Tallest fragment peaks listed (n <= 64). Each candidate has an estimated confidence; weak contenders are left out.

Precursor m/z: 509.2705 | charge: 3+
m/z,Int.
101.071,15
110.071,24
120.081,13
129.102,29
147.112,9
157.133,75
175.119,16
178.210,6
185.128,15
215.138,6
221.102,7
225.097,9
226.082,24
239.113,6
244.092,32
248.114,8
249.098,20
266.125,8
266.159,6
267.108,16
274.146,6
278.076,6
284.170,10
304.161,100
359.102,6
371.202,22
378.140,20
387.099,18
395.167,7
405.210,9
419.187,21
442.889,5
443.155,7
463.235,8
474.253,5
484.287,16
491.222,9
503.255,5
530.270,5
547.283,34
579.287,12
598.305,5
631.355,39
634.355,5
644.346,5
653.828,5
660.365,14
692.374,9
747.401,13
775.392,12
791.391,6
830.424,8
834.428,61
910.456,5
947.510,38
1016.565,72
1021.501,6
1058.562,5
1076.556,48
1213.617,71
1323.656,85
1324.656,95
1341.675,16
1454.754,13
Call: AIQHEISSLKDER
Confidence in the match: 0.99
Mods: none | Precursor mass error: +0.0 ppm | Bond coverage: 12 of 12 | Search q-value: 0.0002 | Precursor neutral mass: 1524.790 Da | Order taken from the database: none
Matched peaks: 304.161 = y2 | 1324.656 = y11-NH3 | 1323.656 = y11-H2O | 157.133 = a2 | 1213.617 = y10 | 834.428 = y7 | 1076.556 = y9 | 947.510 = y8 | 547.283 = y4 | 110.071 = immonium H | 419.187 = y3 | 249.098 = int HE-H2O | 175.119 = y1 | 267.108 = int HE | 1341.675 = y11 | 185.128 = b2 | 101.071 = immonium Q | 660.365 = y5 | 1454.754 = y12 | 747.401 = y6 | 579.287 = b5 | 405.210 = y10+++ | 692.374 = b6 | 266.125 = int QH | 395.167 = int QHE | 274.146 = y4++ | 239.113 = int HE-CO | 530.270 = y9-NH3++ | 598.305 = y10-H2O++

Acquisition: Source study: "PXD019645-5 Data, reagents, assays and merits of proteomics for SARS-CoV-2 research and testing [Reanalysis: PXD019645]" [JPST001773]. Peptides were generated by digestion with trypsin. The instrument was Orbitrap Fusion Lumos.